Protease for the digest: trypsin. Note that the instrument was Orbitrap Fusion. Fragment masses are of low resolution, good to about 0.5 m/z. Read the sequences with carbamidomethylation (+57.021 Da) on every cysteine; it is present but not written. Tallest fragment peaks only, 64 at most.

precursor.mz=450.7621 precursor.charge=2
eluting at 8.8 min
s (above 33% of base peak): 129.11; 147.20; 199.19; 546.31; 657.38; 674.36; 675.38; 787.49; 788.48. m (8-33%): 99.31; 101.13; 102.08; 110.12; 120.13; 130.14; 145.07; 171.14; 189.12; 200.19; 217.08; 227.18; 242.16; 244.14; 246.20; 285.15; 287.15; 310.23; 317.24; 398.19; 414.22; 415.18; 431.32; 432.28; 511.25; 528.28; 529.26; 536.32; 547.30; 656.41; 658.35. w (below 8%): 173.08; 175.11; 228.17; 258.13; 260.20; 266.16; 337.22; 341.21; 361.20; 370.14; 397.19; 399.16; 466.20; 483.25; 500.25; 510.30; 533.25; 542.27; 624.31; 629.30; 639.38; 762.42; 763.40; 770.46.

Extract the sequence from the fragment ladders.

Precursor m/z 450.7621 at 2+ works out to 899.510 Da neutral mass.

The y ladder begins at 19.018 (water plus a proton) and is read from the C-terminus:
y1 147.20: +128.18 = K/Q
y2 260.20: +113.00 = L/I
y3 317.24: +57.04 = G
y4 431.32: +114.08 = N
y5 546.31: +114.99 = D
y6 674.36: +128.05 = K/Q
y7 787.49: +113.13 = L/I
Last y -> MH+ (whole peptide): 113.03 = L/I

Peptide matched to the spectrum: ILQDNGLK, computed mass 899.508 Da. The mass differences alone cannot distinguish L from I or K from Q.

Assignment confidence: almost certain
Peak identities: 129.11 is y1-H2O | 147.20 is y1 | 199.19 is a2 | 227.18 is b2 | 242.16 is y2-H2O | 260.20 is y2 | 317.24 is y3 | 337.22 is b3-H2O | 414.22 is y4-NH3 | 431.32 is y4 | 432.28 is y4 M+1 | 528.28 is y5-H2O | 546.31 is y5 | 547.30 is y5 M+1 | 624.31 is b6-NH3 | 657.38 is y6-NH3 | 658.35 is y6-NH3 M+1 | 674.36 is y6 | 675.38 is y6 M+1 | 770.46 is y7-NH3 | 787.49 is y7 | 788.48 is y7 M+1